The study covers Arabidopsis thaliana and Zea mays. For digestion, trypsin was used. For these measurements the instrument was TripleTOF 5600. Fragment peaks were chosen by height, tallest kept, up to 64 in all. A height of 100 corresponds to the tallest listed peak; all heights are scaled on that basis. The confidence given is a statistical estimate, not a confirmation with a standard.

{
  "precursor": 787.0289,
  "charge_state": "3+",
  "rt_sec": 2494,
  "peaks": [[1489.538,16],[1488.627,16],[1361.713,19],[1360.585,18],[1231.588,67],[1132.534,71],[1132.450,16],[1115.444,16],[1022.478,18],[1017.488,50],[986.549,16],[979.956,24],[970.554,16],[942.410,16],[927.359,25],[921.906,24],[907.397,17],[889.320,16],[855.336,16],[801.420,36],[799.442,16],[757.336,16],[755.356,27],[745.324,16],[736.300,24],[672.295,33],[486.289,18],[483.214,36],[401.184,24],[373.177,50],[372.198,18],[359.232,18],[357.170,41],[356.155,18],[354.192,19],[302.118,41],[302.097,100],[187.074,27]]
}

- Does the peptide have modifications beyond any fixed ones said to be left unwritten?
  No modification to report.

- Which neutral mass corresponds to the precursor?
  It comes to 2358.065 Da, via (m/z − 1.00728) × 3.

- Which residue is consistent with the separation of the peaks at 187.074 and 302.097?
  The distance between the peaks is 115.023, which fits the residue mass of aspartate (D), 115.027.

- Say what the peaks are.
  302.10 b3, 1231.59 y10, 1017.49 y8, 801.42 y6, 672.30 y11-NH3^2, 187.07 b2, 401.18 y6^2, 736.30 y12-H2O^2, 921.91 y15-NH3^2, 979.96 y16^2, 1360.59 y11, 1132.45 y9, 745.32 y12^2, 757.34 b7, 1115.44 y9-NH3

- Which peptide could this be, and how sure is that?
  {"GEDVVQEIEEVDTDEHYQPK": "99%"}

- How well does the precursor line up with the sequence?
  Calculation gives m/z 787.0239, hence an error of +6.3 ppm.

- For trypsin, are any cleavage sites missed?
  No, none.

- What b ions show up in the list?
  b2, b3 and b7.